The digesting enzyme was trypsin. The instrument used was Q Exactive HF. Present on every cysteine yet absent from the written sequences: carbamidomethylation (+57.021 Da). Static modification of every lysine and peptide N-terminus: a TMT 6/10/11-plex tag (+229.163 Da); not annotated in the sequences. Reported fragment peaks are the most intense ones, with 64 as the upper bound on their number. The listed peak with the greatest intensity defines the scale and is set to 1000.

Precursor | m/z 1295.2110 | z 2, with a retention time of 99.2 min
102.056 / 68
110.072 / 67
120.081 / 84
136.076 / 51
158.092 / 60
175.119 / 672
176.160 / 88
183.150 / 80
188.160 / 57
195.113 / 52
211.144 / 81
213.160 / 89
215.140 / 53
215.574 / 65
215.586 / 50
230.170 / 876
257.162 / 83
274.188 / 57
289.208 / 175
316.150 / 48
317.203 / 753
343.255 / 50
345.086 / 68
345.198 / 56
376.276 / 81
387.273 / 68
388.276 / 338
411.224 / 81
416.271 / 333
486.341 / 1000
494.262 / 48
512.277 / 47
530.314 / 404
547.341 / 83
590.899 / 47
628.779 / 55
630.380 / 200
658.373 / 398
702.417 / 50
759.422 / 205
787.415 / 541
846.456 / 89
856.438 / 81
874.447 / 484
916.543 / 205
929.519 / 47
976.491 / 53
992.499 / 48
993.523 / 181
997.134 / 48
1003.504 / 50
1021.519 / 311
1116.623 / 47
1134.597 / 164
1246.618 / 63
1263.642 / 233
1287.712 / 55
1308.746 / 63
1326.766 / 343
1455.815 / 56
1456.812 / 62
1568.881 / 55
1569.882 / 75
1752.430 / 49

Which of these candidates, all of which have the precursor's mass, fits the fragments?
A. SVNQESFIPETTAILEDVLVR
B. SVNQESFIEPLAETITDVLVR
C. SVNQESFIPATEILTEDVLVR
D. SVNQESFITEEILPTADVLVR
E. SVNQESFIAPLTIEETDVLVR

Choose B, SVNQESFIEPLAETITDVLVR. Looking at matched b and y ions, we get 14 for A, 19 for B, 15 for C, 14 for D and 16 for E.

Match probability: 99%
Interpreted peaks:
mz,ion
102.056,immonium E
120.081,immonium F
158.092,y1-NH3
175.119,y1
183.150,internal PL-CO
211.144,internal PL
213.160,internal VL
215.140,internal TI
230.170,whole tag
257.162,y2-NH3
274.188,y2
289.208,a1
316.150,internal TDV
317.203,b1
387.273,y3
388.276,a2
411.224,internal EPLA
416.271,b2
486.341,y4
530.314,b3
630.380,a4
658.373,b4
702.417,y6
759.422,a5
787.415,b5
846.456,a6
856.438,b6-H2O
874.447,b6
916.543,y8
993.523,a7
1003.504,b7-H2O
1021.519,b7
1116.623,y10
1134.597,b8
1246.618,b9-NH3
1263.642,b9
1308.746,y12-H2O
1326.766,y12
1455.815,y13
1456.812,y13+i
1568.881,y14
1569.882,y14+i